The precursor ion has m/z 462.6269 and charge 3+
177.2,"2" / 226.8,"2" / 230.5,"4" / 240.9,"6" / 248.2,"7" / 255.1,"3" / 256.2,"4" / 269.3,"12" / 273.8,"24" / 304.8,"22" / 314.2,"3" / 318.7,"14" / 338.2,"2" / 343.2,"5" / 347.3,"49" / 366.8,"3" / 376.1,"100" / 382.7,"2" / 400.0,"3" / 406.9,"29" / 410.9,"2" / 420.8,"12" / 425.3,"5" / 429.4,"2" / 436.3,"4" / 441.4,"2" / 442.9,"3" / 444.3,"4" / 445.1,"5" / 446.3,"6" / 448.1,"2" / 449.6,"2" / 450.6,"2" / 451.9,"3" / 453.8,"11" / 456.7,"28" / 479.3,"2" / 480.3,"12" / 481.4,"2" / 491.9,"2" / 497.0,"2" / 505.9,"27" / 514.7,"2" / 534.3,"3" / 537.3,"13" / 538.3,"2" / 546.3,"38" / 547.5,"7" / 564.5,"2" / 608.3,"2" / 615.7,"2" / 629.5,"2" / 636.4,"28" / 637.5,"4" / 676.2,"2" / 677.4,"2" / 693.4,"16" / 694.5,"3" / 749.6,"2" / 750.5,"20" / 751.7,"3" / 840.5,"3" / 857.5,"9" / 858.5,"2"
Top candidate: [TMT6plex]-IHGVGFK[Acetyl]K[TMT6plex], 99%
Chemical formula: C60[13C]8H110N14[15N]2O14; Theoretical neutral mass: 1384.8597 Da; Mass error: -0.6 ppm; Cleavages seen: 7 of 7; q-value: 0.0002; Protein: Large ribosomal subunit protein eL31 (RPL31, P62899); Protein positions: 33-40; Protein's organism: Homo sapiens; Neutral mass: 1384.859 Da; Order taken from the database: none
Marked peaks:
269.3 b3^2+
273.8 y2^2+
318.7 b4^2+
343.2 b1
347.3 b5^2+
376.1 y4^2+
420.8 b6^2+
425.3 y5^2+
453.8 y6^2+
456.7 parent-H2O^3+
480.3 b2
481.4 b2 13C
505.9 b7^2+
537.3 b3
538.3 b3 13C
546.3 y2
547.5 y2 13C
636.4 b4
637.5 b4 13C
693.4 y3 or b5
750.5 y4
840.5 b6

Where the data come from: The specimen is from Homo sapiens. The sample: material: cells; health: high grade serous ovarian cancer; extract: acetyl-lysine peptide enrichment (acetylome); multiplexed conditions: cell line pairs (platinum-sensitive and resistant), carboplatin 8 h, 24 h or vehicle, plus bridge channel. The enzyme used for digestion was trypsin. Instrument = Orbitrap Fusion; fragmentation = CID. Fragment tolerance: 0.5 m/z.